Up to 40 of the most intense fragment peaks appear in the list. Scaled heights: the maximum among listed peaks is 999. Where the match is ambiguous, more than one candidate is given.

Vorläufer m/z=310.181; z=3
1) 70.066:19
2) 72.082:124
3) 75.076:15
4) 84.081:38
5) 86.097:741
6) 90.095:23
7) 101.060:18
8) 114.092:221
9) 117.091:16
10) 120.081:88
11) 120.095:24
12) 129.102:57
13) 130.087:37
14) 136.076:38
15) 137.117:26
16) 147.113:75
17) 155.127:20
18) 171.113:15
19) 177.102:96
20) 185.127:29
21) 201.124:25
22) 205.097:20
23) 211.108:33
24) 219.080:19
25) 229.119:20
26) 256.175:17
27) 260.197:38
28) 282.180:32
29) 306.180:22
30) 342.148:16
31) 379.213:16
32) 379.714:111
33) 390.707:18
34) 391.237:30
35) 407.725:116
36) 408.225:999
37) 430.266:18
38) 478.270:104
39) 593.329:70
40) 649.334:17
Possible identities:
* LGFYR[Label:13C(6)15N(4)]PR[Label:13C(6)15N(4)] - near certain, 98%
PTMs: a heavy SILAC label on R5 and a heavy SILAC label on R7
Chemical formula: C31[13C]12H65N5[15N]8O9
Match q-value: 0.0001
Precursor neutral mass: 927.521 Da
Stretches of unproven order: Y4-R5
Matched peaks:
1) 70.066:19 [P immonium]
2) 72.082:124 [?]
3) 75.076:15 [?]
4) 84.081:38 [?]
5) 86.097:741 [L/I immonium]
6) 90.095:23 [?]
7) 101.060:18 [?]
8) 114.092:221 [?]
9) 117.091:16 [?]
10) 120.081:88 [F immonium]
11) 120.095:24 [?]
12) 129.102:57 [?]
13) 130.087:37 [?]
14) 136.076:38 [Y immonium]
15) 137.117:26 [?]
16) 147.113:75 [?]
17) 155.127:20 [?]
18) 171.113:15 [b2]
19) 177.102:96 [int. GF-28]
20) 185.127:29 [y1]
21) 201.124:25 [?]
22) 205.097:20 [int. GF]
23) 211.108:33 [?]
24) 219.080:19 [?]
25) 229.119:20 [?]
26) 256.175:17 [?]
27) 260.197:38 [?]
28) 282.180:32 [y2]
29) 306.180:22 [y4^2]
30) 342.148:16 [?]
31) 379.213:16 [?]
32) 379.714:111 [y5^2]
33) 390.707:18 [?]
34) 391.237:30 [?]
35) 407.725:116 [?]
36) 408.225:999 [y6^2]
37) 430.266:18 [?]
38) 478.270:104 [?]
39) 593.329:70 [?]
40) 649.334:17 [?]

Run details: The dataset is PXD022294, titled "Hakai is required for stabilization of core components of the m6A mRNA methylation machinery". Material from Drosophila melanogaster was analysed. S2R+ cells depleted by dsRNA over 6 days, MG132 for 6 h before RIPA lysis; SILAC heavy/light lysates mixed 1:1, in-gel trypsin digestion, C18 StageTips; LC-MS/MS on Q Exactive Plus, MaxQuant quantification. The protease here was trypsin. How were the spectra acquired? On Q Exactive Plus, using HCD.